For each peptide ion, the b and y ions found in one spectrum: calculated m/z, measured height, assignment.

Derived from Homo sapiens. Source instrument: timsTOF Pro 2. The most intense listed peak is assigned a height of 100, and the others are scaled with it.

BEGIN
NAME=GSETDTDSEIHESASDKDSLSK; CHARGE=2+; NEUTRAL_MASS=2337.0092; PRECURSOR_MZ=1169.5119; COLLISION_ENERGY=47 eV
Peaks
mass=549.288;height=100 = y5
mass=677.383;height=44 = y6
mass=1035.411;height=99 = b10
mass=1037.511;height=84 = y10
mass=1172.470;height=98 = b11
END

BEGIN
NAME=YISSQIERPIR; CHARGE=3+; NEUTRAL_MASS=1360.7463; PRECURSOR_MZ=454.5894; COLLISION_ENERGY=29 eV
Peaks
mass=271.182;height=13 = y4++
mass=288.203;height=12 = y2
mass=364.187;height=9 = b3
mass=385.256;height=12 = y3
mass=456.275;height=10 = y7++
mass=499.791;height=15 = y8++
mass=541.357;height=7 = y4
mass=543.307;height=100 = y9++
mass=599.849;height=33 = y10++
mass=670.399;height=11 = y5
mass=692.361;height=7 = b6
mass=783.484;height=18 = y6
END

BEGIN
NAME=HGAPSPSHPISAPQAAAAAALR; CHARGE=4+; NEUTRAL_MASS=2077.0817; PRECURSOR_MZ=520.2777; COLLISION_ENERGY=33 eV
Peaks
mass=266.125;height=10 = b3
mass=359.240;height=13 = y3
mass=363.178;height=11 = b4
mass=386.180;height=23 = b8++
mass=430.277;height=26 = y4
mass=434.707;height=13 = b9++
mass=450.210;height=16 = b5
mass=491.249;height=21 = b10++
mass=501.314;height=47 = y5
mass=534.765;height=15 = b11++
mass=570.283;height=65 = b12++
mass=572.352;height=100 = y6
mass=618.810;height=1 = b13++
mass=634.294;height=37 = b7
mass=643.389;height=38 = y7
mass=682.839;height=20 = b14++
mass=714.426;height=46 = y8
mass=718.357;height=17 = b15++
mass=771.353;height=24 = b8
mass=842.484;height=9 = y9
mass=939.537;height=10 = y10
mass=981.490;height=9 = b10
mass=1068.522;height=9 = b11
mass=1139.559;height=7 = b12
END